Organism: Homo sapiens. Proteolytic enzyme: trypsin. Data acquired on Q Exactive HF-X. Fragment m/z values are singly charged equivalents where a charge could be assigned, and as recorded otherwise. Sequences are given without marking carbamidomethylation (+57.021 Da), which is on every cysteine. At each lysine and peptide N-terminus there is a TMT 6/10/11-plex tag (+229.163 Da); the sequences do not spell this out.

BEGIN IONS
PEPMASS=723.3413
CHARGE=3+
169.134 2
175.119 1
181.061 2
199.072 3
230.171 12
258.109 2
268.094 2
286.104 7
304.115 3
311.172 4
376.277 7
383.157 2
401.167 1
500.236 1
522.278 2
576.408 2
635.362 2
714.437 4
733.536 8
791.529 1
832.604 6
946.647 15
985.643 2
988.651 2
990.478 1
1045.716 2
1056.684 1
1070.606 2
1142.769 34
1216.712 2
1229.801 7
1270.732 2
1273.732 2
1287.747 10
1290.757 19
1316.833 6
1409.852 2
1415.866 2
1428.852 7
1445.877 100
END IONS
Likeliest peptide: YELPTDDDTYEEHRR - 0.90
PTMs: only the fixed ones
Elemental formula: C90[13C]4H139N24[15N]O34
Calculated mass: 2167.0021 Da
Precursor mass error: -0.0 ppm
Matched intensity: 6%
From protein: E3 ubiquitin-protein ligase RNF181 (RNF181, Q9P0P0)
Position in protein: 118-132
Taxon: Homo sapiens
Observed mass: 2167.002 Da
Order taken from the database: Y1-E2, P4-D8, T9-R14
Fragment assignments:
y1	175.12
tag ion	230.17
b2	522.28
b3	635.36
y7	990.48